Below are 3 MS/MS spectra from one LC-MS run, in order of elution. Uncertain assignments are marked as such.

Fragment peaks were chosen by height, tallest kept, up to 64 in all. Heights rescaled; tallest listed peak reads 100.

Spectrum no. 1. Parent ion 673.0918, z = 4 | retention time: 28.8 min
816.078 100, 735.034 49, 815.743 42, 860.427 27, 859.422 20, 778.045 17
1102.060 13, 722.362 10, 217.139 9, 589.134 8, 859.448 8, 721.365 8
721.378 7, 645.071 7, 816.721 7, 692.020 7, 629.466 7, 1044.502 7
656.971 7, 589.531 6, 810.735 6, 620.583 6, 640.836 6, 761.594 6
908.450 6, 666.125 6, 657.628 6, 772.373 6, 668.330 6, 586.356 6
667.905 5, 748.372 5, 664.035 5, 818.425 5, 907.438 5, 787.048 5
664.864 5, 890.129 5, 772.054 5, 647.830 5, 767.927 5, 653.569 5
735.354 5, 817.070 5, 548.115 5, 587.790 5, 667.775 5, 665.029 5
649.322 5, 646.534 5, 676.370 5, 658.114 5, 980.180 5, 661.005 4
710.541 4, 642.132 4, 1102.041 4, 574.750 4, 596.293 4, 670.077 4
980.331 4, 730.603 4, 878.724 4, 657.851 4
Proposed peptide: not identified
Precursor neutral mass: 2688.338 Da

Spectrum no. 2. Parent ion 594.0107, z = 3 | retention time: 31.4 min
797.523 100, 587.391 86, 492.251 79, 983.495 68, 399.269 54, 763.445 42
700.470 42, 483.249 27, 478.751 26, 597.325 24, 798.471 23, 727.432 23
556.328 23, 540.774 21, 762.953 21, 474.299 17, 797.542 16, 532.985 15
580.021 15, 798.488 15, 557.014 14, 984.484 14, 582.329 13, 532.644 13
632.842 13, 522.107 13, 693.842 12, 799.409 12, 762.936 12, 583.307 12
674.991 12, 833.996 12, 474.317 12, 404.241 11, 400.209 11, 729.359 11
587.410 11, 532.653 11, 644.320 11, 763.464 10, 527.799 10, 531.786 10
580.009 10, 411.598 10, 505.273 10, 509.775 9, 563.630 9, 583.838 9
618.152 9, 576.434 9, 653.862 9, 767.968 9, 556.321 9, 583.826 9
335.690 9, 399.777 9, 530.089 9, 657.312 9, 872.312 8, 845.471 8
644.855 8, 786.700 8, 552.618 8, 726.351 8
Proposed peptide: LYEKFSSAGPILSIRV - 85% or anything else - 15%
Precursor neutral mass: 1779.010 Da
Peak assignments: 399.269 = y7 2+; 474.299 = y4; 483.249 = b9-H2O 2+; 492.251 = b9 2+; 540.774 = b10 2+; 587.391 = y5; 597.325 = b11 2+; 644.855 = b12-H2O 2+; 653.862 = b12 2+; 700.470 = y6; 797.523 = y7; 983.495 = b9

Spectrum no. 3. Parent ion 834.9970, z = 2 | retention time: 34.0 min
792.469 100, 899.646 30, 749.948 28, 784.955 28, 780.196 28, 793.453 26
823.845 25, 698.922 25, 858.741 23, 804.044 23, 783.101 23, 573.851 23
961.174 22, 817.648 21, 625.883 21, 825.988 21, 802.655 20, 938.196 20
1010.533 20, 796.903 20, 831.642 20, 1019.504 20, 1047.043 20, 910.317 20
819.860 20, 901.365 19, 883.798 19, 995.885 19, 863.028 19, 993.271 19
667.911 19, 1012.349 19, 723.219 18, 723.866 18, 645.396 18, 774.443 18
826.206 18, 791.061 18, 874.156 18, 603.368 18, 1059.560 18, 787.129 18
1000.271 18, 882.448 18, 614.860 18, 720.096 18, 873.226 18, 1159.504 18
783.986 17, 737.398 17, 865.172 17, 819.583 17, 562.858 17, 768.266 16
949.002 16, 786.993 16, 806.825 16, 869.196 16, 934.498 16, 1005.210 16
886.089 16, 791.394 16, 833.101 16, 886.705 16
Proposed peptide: no peptide assigned
Precursor neutral mass: 1667.979 Da

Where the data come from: The biological material was derived from Mus musculus. The study builds a DIA-MS peptidomics workflow for mouse plasma, using organ-derived peptides to make empirical spectral libraries. Peptide extracts from plasma and eleven organs were acquired by DDA and DIA, used to build libraries, and then applied to plasma DIA data. Sample conditions: material: liver; extract: endogenous peptide extract. The workflow contained no protease digestion step. Spectra from timsTOF HT.